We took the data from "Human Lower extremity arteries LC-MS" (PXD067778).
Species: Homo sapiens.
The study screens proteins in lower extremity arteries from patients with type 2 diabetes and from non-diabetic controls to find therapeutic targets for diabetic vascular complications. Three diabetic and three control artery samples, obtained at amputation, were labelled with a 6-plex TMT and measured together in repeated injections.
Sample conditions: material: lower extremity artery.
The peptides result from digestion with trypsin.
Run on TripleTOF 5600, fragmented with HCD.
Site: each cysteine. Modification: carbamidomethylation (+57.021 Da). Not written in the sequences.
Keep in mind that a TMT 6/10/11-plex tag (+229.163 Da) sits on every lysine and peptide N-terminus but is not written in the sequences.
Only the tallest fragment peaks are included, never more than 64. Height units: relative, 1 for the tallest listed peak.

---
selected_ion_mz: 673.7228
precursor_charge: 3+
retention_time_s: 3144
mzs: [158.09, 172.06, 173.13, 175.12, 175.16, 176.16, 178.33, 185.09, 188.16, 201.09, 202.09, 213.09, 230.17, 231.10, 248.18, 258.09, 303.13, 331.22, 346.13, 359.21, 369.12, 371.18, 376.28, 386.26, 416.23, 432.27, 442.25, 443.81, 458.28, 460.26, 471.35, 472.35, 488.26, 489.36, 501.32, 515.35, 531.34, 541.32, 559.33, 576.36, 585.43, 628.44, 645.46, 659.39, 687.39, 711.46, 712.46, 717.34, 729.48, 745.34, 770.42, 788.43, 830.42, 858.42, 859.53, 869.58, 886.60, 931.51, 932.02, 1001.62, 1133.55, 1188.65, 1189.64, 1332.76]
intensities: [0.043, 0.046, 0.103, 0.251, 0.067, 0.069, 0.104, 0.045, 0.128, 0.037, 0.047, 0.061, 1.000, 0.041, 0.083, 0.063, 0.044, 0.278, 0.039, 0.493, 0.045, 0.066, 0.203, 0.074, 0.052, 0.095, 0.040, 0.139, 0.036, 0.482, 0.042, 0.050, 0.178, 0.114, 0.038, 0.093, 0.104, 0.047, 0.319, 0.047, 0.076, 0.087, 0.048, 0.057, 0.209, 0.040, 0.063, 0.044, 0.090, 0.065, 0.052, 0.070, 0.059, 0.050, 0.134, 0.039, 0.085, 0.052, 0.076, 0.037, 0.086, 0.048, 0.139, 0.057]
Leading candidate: ETVQTTEDQILKR (almost certain, 99%)
Explained intensity: 63% | Bond coverage: 9 of 12 | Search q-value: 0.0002 | Taxon: Homo sapiens | Observed mass: 2018.147 Da
Peak labels: y1 (175.12) | y3 (645.46) | y5 (886.60) | y5^2 (443.81) | y6 (1001.62) | y6^2 (501.32) | y9 (1332.76) | b1 (359.21) | b2 (460.26) | b3 (559.33) | b4 (687.39) | b5 (788.43) | b8 (1133.55) | y1-NH3 (158.09) | y2-NH3 (515.35) | y3-NH3 (628.44) | y5-NH3 (869.58) | b2-H2O (442.25) | b3-H2O (541.32) | b5-H2O (770.42) | a1 (331.22) | a2 (432.27) | a3 (531.34) | a4 (659.39) | internal TE-H2O (213.09) | internal TE (231.10) | internal TED (346.13) | internal LK (471.35) | tag ion (230.17)